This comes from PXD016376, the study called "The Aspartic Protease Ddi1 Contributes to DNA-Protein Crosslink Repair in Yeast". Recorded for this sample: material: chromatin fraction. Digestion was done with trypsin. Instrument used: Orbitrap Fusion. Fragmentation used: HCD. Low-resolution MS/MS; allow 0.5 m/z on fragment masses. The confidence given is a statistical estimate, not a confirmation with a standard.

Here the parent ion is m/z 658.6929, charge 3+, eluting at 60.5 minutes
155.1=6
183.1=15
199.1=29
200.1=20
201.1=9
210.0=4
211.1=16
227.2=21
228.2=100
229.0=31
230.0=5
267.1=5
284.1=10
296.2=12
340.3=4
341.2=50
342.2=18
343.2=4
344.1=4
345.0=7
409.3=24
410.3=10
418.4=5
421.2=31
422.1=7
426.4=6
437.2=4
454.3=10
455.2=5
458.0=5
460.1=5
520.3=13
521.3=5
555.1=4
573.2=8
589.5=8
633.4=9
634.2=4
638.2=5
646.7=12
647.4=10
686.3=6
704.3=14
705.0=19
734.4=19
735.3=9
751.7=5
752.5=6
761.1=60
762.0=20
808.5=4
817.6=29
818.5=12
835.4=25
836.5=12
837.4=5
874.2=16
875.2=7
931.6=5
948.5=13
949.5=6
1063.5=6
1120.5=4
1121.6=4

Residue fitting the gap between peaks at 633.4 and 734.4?
The two peaks differ by 101.0; this matches threonine (T), residue mass 101.0.

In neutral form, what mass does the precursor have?
Taking the proton mass 1.00728 off the m/z and then multiplying by 3 gives 1973.057 Da.

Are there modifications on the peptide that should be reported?
Yes, record a heavy SILAC label on K18.

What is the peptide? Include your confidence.
LNLILDDGGDLTTLVHEK(+8.01) - 0.99

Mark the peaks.
y1 (155.1), b2-H2O (210.0), b2-NH3 or y3^2 (211.1), b2 (228.2), y2-NH3 (267.1), y2 (284.1), b3 (341.2), y7^2 (418.4), y3 (421.2), y3 13C (422.1), b4-NH3 (437.2), b4 (454.3), y4 (520.3), y4 13C (521.3), y11^2 (589.5), y5 (633.4), y5 13C (634.2), y12^2 (646.7), y13^2 (704.3), y6 (734.4), y6 13C (735.3), y14^2 (761.1), y15-H2O^2 (808.5), y15^2 (817.6), y7 (835.4), y16^2 (874.2), y8 (948.5), y8 13C (949.5), y9 (1063.5), y10 (1120.5)

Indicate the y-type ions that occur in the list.
y1, y2, y3, y4, y5, y6, y7, y8, y9, y10, y11, y12, y13, y14, y15 and y16.